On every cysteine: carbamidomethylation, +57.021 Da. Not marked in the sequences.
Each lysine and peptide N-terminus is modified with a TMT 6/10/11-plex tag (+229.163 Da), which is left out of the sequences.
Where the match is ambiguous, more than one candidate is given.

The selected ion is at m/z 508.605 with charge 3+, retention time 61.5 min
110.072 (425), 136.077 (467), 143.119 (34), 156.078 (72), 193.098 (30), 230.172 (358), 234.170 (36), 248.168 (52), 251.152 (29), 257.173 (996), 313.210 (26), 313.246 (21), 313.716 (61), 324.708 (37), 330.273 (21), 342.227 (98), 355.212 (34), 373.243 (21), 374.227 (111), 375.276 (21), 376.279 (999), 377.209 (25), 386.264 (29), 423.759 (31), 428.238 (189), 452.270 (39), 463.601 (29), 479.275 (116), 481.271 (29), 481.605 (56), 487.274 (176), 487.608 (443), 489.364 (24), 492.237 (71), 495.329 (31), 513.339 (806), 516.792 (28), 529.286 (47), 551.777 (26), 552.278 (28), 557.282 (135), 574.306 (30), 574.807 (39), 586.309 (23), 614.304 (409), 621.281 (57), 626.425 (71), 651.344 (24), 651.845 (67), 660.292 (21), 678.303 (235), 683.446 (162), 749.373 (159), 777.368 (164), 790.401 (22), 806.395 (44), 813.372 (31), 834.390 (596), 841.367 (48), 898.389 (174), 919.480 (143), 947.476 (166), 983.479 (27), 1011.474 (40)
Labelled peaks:
  376.279 y1
  513.339 y2
  257.173 y2(2+)
  626.425 y3
  313.716 y3(2+)
  683.446 y4
  342.227 y4(2+)
  423.759 y5(2+)
  452.270 y6(2+)
  516.792 y7(2+)
  574.306 y8(2+)
  377.209 b1
  492.237 b2
  621.281 b3
  678.303 b4
  841.367 b5
  898.389 b6
  1011.474 b7
  495.329 y2-H2O
  428.238 b2-CH4SO
  557.282 b3-CH4SO
  614.304 b4-CH4SO
  660.292 b4-H2O
  777.368 b5-CH4SO
  834.390 b6-CH4SO
  947.476 b7-CH4SO
  813.372 a5
  983.479 a7
  487.274 p-CH4SO(3+)
  251.152 internal-LH
  110.072 Imm-H
  136.077 Imm-Y
  230.172 intact tag
  574.807 y8(2+) M+1
Top hit: M[Oxidation]DEGYGLHK
Match probability: 0.99
Modifications: oxidation on M1
Chemical formula: C61[13C]8H108N14[15N]2O20S
Protein's organism: Desulfitobacterium hafniense
Order not shown by the fragments: none

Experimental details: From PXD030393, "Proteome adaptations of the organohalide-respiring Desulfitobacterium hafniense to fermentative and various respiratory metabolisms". The sample originates from Desulfitobacterium hafniense DCB-2. Conditions of this sample: strain: DCB-2; material: cells; extract: OFF-Gel peptide fraction; fraction: 05. The protease here was trypsin. Instrument used: Orbitrap Fusion Lumos. Fragmentation used: HCD.